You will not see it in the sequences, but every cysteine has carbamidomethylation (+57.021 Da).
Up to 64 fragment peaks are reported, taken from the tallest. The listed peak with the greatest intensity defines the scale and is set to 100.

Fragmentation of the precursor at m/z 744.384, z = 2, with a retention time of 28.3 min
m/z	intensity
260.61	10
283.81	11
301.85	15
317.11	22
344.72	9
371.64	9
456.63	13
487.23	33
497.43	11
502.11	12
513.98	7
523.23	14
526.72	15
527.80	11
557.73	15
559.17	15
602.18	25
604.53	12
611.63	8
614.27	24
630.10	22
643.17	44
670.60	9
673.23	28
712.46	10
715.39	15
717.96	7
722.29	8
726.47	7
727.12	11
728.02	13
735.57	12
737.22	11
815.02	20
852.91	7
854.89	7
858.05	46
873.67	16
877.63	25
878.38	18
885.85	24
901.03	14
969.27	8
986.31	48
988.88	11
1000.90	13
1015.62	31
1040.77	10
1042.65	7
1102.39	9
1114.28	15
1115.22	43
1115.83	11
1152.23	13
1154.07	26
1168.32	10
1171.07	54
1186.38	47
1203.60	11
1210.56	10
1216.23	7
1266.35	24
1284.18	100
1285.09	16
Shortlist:
  MAVAEQNAADGLLGK | 0.99
PTMs: none
Molecular formula: C62H106N18O22S
Monoisotopic mass: 1486.7450 Da
Intensity explained: 54%
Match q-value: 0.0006
Protein match: Amino acid/amide ABC transporter substrate-binding protein (HAAT family) (C8U37_106109, A0A2T5IMD8)
Position in protein: 55-69
Protein's organism: Trichococcus patagoniensis
Precursor neutral mass: 1486.753 Da
Marked peaks: 1284.18 (b13), 1171.07 (b12), 986.31 (y10), 1186.38 (y12), 858.05 (y9), 643.17 (y13^2), 1115.22 (y11), 487.23 (y5), 673.23 (y7), 602.18 (y6), 1266.35 (b13-18), 630.10 (b6), 317.11 (y3), 815.02 (b8), 1285.09 (b13+i), 301.85 (b3), 502.11 (b5), 283.81 (b3-18), 727.12 (b7-17 or y8-17), 1168.32 (y12-18), 969.27 (y10-17)

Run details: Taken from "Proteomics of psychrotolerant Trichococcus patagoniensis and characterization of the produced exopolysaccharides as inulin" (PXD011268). Source organism: Trichococcus patagoniensis. Conditions of this sample: strain: DSM 18806T; material: cells; treatment: growth at 0 °C; extract: French press lysate, in-gel tryptic digest; fraction: gel slice c. Proteolysis was carried out with trypsin. Mass spectrometer LTQ Orbitrap, fragmentation CID. Fragment masses are of low resolution, good to about 0.5 m/z.